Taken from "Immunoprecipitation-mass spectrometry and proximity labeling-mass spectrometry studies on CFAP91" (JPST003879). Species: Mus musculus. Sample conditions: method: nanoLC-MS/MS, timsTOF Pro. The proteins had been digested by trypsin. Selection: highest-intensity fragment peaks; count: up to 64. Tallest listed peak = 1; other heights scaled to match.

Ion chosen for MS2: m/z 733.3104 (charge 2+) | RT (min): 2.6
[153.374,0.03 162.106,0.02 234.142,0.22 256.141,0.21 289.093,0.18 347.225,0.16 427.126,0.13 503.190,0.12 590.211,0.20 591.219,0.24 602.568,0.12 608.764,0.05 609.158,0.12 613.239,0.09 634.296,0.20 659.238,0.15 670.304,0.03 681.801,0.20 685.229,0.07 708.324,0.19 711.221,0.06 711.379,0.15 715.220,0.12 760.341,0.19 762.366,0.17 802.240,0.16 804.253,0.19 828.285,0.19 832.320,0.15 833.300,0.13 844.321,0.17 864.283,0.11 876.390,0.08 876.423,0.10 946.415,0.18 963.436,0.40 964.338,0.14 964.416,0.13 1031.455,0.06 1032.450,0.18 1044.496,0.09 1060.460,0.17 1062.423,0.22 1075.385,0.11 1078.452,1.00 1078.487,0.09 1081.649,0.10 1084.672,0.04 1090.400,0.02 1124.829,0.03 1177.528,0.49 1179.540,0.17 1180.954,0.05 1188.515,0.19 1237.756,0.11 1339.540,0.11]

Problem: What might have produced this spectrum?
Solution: [+57.0215]-AC[+57.0215]VDSNENGDLSK
Chance of being right: 85%
Alternatives: none found

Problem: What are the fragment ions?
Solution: 234.142 is y(2); 289.093 is b(2); 347.225 is y(3); 503.190 is b(4); 590.211 is b(5); 762.366 is y(7); 833.300 is b(7); 876.390 is y(8); 946.415 is y(9)-17; 963.436 is y(9); 1060.460 is y(10)-18; 1078.452 is y(10); 1177.528 is y(11)

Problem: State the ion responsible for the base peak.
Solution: At m/z 1078.452 the ion is y(10), which denotes the last 10 residues (DSNENGDLSK), charge 1+.

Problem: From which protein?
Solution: Tripeptidyl-peptidase 2 (Tpp2, Q64514), residues 208 to 220 (other genes whose proteins hold it: 2).

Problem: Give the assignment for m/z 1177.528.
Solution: The ion at m/z 1177.528 is y(11), corresponding to the last 11 residues (VDSNENGDLSK), charge 1+.